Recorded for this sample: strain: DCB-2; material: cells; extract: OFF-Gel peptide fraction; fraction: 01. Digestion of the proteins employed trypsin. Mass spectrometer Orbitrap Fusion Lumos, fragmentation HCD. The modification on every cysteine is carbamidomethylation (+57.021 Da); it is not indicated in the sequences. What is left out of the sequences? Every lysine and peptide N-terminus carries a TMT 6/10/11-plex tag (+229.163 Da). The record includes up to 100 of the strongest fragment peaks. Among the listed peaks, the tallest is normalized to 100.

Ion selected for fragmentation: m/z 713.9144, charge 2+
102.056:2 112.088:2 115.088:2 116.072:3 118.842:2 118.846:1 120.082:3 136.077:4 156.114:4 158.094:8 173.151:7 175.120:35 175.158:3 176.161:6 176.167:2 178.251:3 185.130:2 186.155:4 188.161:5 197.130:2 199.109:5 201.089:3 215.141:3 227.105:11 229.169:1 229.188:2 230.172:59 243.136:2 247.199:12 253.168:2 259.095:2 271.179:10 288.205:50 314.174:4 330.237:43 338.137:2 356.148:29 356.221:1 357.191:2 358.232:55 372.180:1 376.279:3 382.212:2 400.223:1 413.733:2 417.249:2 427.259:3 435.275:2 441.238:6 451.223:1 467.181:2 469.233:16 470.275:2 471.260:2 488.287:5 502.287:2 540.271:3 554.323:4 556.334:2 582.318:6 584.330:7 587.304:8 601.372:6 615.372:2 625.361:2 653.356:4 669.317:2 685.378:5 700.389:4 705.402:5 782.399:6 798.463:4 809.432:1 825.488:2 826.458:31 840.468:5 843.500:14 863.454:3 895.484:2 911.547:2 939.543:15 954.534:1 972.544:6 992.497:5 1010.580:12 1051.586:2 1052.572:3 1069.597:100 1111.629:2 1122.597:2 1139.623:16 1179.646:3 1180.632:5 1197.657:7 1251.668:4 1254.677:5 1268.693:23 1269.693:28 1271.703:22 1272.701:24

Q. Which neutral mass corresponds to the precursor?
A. In daltons, 1425.814, from (m/z − 1.00728) × 2.

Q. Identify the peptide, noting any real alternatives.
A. QPEEILAEIR
Assignment confidence: 0.99
Close rivals: none

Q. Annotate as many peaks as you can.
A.
1069.597: y9
230.172: cleaved tag
358.232: b1
288.205: y2
330.237: a1
175.120: y1
826.458: b5
356.148: int. PEE
1139.623: b8
469.233: int. PEEI
939.543: b6
843.500: y7
1010.580: b7
227.105: int. PE
271.179: y2-NH3
158.094: y1-NH3
584.330: b3
972.544: y8
601.372: y5
582.318: int. PEEIL
705.402: parent-NH3 2+
199.109: int. PE-CO
488.287: y4
653.356: int. PEEILA
798.463: a5
314.174: int. LAE
1052.572: y9-NH3
215.141: int. EI-CO
201.089: int. AE
427.259: int. EILA
417.249: y3
259.095: int. EE
1051.586: y9-H2O
185.130: int. LA
1111.629: a8
243.136: int. EI
338.137: int. PEE-H2O
112.088: R-NH3 immonium
102.056: E immonium
1122.597: b8-NH3
911.547: a6
471.260: y4-NH3
556.334: a3
470.275: y4-H2O
825.488: y7-H2O
356.221: int. EIL
372.180: int. EEI
400.223: y3-NH3
954.534: y8-H2O
809.432: b5-NH3